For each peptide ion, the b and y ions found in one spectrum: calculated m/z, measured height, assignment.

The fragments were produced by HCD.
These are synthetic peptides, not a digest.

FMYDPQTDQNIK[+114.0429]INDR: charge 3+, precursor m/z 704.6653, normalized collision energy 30
(175.119 70) y1+
(279.116 220) b2+
(290.146 30) y2+
(380.209 20) y5++
(404.189 150) y3+
(436.751 10) y6++
(517.273 190) y4+
(557.206 70) b4+
(665.839 30) y10++
(729.868 20) y11++
(759.411 240) y5+
(778.395 1000) y12++
(782.318 10) b6+
(835.908 110) y13++
(872.495 70) y6+
(917.440 80) y14++
(982.960 20) y15++
(986.538 90) y7+
(1114.596 70) y8+
(1229.623 70) y9+
(1330.671 100) y10+
(1458.729 10) y11+
(1555.782 10) y12+

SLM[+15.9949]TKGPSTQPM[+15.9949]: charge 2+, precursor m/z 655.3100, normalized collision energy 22
(166.053 20) y1+
(201.123 10) b2+
(263.106 1000) y2+
(348.159 30) b3+
(391.165 40) y3+
(449.206 30) b4+
(492.212 10) y4+
(524.261 20) b10++
(555.252 70) y10++
(572.787 20) b11++
(577.301 30) b5+
(634.323 20) b6+
(676.297 20) y6+
(733.319 70) y7+
(818.408 20) b8+
(861.413 20) y8+
(919.455 40) b9+
(962.461 40) y9+
(1047.514 450) b10+
(1109.497 20) y10+

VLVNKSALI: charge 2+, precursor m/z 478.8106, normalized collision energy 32
(132.102 410) y1+
(213.160 850) b2+
(245.186 180) y2+
(312.228 30) b3+
(403.255 20) y4+
(426.271 30) b4+
(531.350 220) y5+
(641.398 50) b6+
(645.393 550) y6+
(712.435 160) b7+
(744.461 1000) y7+
(825.519 80) b8+
(857.545 200) y8+

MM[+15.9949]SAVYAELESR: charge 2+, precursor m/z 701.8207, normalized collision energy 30
(175.119 170) y1+
(262.151 160) y2+
(279.083 360) b2+
(366.115 180) b3+
(391.194 70) y3+
(437.152 140) b4+
(504.278 180) y4+
(536.221 60) b5+
(633.320 190) y5+
(704.357 420) y6+
(867.421 1000) y7+
(966.489 430) y8+
(1037.526 470) y9+
(1124.558 740) y10+
(1271.594 160) y11+

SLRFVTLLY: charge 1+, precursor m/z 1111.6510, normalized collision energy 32
(201.123 150) b2+
(295.165 180) y2+
(357.224 810) b3+
(504.293 170) b4+
(603.361 240) b5+
(817.493 550) b7+
(911.535 230) y7+
(930.577 1000) b8+

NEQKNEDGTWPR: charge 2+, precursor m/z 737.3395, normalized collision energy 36
(175.119 120) y1+
(244.093 310) b2+
(272.172 370) y2+
(372.151 140) b3+
(458.251 150) y3+
(500.246 20) b4+
(551.767 100) y9++
(559.299 50) y4+
(614.289 20) b5+
(616.320 910) y5+
(731.347 350) y6+
(860.390 400) y7+
(974.433 1000) y8+
(1102.528 430) y9+
(1230.586 120) y10+

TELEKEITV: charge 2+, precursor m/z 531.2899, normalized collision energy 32
(118.086 330) y1+
(219.134 480) y2+
(231.098 1000) b2+
(344.182 130) b3+
(365.685 20) b6++
(472.750 30) b8++
(473.224 80) b4+
(589.356 170) y5+
(601.319 150) b5+
(718.398 170) y6+
(730.362 360) b6+
(831.482 380) y7+
(843.446 250) b7+
(944.494 110) b8+
(960.525 40) y8+

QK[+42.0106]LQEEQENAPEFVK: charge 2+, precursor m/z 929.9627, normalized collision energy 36
(147.113 170) y1+
(246.181 130) y2+
(299.171 400) b2+
(393.250 280) y3+
(412.255 250) b3+
(619.345 1000) y5+
(690.382 230) y6+
(804.425 160) y7+
(933.468 140) y8+
(1061.526 100) y9+
(1190.569 130) y10+
(1240.580 10) b10+
(1319.611 110) y11+
(1447.670 60) y12+
(1560.754 50) y13+